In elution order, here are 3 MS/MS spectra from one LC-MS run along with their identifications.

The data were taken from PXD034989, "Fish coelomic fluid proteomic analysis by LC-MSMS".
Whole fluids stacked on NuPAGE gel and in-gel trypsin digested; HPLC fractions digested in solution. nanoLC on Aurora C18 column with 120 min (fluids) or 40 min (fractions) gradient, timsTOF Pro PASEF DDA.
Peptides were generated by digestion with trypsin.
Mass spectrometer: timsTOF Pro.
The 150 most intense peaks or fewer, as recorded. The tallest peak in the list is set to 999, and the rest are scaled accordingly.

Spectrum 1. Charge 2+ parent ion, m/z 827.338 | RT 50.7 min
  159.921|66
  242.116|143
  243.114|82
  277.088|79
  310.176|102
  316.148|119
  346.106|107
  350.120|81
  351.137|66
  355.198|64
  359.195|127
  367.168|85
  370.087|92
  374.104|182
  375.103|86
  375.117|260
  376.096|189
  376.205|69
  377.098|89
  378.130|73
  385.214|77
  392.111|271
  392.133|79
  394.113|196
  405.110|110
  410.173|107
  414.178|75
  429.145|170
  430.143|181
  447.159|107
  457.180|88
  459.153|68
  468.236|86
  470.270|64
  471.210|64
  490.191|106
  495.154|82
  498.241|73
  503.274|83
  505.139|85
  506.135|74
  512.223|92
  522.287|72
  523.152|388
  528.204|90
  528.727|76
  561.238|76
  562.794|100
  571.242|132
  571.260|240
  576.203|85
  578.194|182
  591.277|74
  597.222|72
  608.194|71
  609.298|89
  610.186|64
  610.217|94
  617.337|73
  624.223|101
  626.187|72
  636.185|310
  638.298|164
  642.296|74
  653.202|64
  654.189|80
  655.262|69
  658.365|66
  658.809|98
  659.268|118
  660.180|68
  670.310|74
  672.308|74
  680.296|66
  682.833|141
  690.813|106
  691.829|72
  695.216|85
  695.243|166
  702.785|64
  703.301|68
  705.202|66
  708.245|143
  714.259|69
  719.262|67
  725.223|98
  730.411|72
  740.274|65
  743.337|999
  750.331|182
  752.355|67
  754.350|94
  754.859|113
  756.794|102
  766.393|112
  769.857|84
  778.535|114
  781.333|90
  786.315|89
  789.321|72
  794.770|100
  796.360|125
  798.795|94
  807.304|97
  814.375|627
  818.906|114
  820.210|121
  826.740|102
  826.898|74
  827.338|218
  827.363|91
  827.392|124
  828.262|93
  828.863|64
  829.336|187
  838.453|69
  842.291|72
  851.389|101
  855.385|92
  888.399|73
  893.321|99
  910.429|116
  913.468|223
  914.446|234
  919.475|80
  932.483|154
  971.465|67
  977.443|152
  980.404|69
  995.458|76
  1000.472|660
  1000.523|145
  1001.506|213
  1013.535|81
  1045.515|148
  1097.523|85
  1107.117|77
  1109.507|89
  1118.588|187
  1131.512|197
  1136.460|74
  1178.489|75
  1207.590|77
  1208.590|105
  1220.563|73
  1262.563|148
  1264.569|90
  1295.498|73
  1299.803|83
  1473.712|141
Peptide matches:
1. EM(ox)DMMSVATATC(cam)YK (confidence 99%)
PTMs: oxidation on M2 and carbamidomethylation on C12
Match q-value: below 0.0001
Protein match: trypsin (cfi, A0A8D0DBK5)
Order not shown by the fragments: E1-M2, S6-V7, T11-C12, Y13-K14
Annotation: 277.088 b2, 310.176 y2, 350.120 MMS internal, 359.195 SVAT internal, 374.104 b3-H2O, 375.103 b3-H2O 13C, 392.111 b3, 459.153 b4-CH4SO, 495.154 a4, 505.139 b4-H2O, 523.152 b4, 571.260 y4, 636.185 b5-H2O, 642.296 y5, 654.189 b5, 680.296 y12-H2O²⁺, 743.337 y6, 796.360 y7-H2O, 814.375 y7, 827.338 precursor²⁺, 893.321 b8-H2O, 1000.472 y9, 1131.512 y10, 1262.563 y11

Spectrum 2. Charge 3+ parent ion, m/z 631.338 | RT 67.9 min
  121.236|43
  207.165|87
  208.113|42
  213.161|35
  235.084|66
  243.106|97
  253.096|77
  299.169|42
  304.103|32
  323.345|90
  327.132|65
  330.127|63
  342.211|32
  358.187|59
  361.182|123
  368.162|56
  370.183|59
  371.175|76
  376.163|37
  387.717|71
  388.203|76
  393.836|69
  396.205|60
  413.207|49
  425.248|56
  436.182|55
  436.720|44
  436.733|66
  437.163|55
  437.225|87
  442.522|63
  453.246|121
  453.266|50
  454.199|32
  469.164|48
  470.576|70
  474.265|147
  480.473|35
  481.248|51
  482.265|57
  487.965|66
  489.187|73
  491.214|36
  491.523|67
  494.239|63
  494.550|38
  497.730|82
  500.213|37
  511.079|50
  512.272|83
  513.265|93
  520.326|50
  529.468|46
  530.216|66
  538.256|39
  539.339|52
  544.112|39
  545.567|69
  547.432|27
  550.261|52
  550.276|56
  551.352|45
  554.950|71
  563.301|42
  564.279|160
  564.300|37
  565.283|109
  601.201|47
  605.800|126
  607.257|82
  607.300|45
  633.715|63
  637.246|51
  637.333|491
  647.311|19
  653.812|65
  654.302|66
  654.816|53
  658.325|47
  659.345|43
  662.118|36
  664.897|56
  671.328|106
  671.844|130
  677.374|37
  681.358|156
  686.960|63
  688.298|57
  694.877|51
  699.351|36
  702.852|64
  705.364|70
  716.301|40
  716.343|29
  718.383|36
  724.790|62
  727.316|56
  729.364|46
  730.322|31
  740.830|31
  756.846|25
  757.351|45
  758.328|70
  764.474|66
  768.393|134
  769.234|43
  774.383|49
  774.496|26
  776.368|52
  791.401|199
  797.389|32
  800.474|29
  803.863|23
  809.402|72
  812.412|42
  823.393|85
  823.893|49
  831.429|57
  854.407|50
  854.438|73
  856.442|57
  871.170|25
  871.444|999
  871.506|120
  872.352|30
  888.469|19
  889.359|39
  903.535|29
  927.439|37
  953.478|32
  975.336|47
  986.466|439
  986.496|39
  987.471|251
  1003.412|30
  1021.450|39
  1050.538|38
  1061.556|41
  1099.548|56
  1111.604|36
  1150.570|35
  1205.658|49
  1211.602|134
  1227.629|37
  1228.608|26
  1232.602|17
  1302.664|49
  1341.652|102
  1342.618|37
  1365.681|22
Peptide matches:
1. LVQPLNQLDPHYLEGR (confidence 99%)
PTMs: none
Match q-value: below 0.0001
Protein match: Apolipoprotein M (A0A8D0AUR3)
Order not shown by the fragments: L1-V2, Q3-L5, N6-Q7, E14-R16
Annotation: 213.161 b2, 361.182 y3, 453.246 QPLN internal, 474.265 y4, 550.276 y9²⁺, 551.352 b5, 605.800 y10-NH3²⁺, 637.333 y5, 671.328 y11²⁺, 681.358 PLNQLD internal, 757.351 y6-NH3, 774.383 y6, 831.429 y14-H2O²⁺, 854.407 y7-NH3, 871.444 y7, 986.466 y8, 987.471 y8 13C, 1099.548 y9, 1341.652 y11

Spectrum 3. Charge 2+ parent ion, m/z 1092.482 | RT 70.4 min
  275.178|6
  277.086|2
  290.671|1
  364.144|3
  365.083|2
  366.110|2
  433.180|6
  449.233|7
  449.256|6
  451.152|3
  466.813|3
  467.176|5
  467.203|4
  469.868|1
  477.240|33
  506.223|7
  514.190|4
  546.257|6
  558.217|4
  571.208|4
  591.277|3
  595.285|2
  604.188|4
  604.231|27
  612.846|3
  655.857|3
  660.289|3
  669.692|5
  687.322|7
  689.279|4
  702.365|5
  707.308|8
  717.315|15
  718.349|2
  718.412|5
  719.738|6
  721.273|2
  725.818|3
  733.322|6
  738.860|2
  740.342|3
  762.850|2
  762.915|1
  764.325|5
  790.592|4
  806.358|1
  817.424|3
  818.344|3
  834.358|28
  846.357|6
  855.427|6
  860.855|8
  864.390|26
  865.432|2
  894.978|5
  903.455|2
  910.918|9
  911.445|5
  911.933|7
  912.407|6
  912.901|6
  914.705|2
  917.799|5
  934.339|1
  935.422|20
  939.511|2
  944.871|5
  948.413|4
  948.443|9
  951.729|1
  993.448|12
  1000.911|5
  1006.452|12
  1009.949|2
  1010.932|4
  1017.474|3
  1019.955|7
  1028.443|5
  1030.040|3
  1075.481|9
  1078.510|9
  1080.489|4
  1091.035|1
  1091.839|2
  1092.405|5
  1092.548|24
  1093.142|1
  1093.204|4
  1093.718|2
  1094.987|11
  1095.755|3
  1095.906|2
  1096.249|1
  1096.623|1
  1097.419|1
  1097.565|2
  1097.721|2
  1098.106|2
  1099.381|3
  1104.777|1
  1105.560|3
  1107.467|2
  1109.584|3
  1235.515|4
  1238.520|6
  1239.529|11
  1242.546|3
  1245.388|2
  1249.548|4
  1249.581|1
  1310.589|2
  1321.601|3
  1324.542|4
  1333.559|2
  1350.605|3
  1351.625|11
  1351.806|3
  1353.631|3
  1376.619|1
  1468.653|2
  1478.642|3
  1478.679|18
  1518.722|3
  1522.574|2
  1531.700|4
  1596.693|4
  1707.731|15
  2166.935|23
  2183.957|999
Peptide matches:
1. AEYINDGALC(cam)AAAFLHC(cam)C(cam)K (confidence 90%)
PTMs: carbamidomethylation on C10, carbamidomethylation on C17 and carbamidomethylation on C18
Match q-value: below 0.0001
Order not shown by the fragments: A1-Y3, G7-A8, L9-C10, C17-K19
Annotation: 364.144 b3, 467.176 y3, 477.240 b4, 591.277 b5, 604.231 y4, 689.279 b6-NH3, 717.315 y5, 834.358 b8, 864.390 y6, 910.918 y16²⁺, 935.422 y7, 1006.452 y8, 1010.932 b18-NH3²⁺, 1107.467 b10, 1249.548 b12, 1333.559 y11-NH3, 1350.605 y11, 1478.679 y13, 1707.731 y15, 2183.957 precursor